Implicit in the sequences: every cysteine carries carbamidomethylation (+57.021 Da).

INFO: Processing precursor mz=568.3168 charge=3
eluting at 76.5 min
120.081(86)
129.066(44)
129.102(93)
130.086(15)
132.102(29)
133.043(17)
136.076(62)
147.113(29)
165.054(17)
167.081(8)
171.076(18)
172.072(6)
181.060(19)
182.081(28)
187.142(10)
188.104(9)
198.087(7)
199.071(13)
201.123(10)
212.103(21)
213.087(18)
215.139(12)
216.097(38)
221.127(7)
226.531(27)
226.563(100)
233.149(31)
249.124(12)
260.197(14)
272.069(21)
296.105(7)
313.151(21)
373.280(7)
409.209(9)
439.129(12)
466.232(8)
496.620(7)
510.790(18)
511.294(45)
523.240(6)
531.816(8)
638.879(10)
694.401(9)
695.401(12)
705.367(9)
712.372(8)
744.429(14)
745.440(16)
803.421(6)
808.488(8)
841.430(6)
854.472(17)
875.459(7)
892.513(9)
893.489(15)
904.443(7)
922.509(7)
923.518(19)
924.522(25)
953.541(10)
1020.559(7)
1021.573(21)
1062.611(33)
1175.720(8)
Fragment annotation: y1+ +K (147.11), y2+ +L (260.20), y3+ +I (373.28), y3++ (187.14), y6+ +EKD (745.44), y7+ +F (892.51), y9+ +GL (1062.61), y9++ (531.82), y10+ +L (1175.72), y11++ +T (638.88), y13++ +PN (744.43), y13+++ (496.62), b2+ +TN (216.10), b3+ +P (313.15), y1-H2O+ (129.10), y1-NH3+ (130.09), b2-H2O+ (198.09), b2-NH3+ (199.07), a2+ (188.10), imm(F) (120.08)
Ranking:
#1 TNPNTLGLFEKDILK 99%
Molecular formula: C77H127N19O24 | Precursor mass error: -0.9 ppm | Explained intensity: 36% | Observed mass: 1701.929 Da | Termini: one end was not made by the enzyme

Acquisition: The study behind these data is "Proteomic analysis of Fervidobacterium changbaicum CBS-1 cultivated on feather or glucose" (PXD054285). Species: Fervidobacterium changbaicum. Digestion of the proteins employed trypsin. The data come from Orbitrap Exploris 480.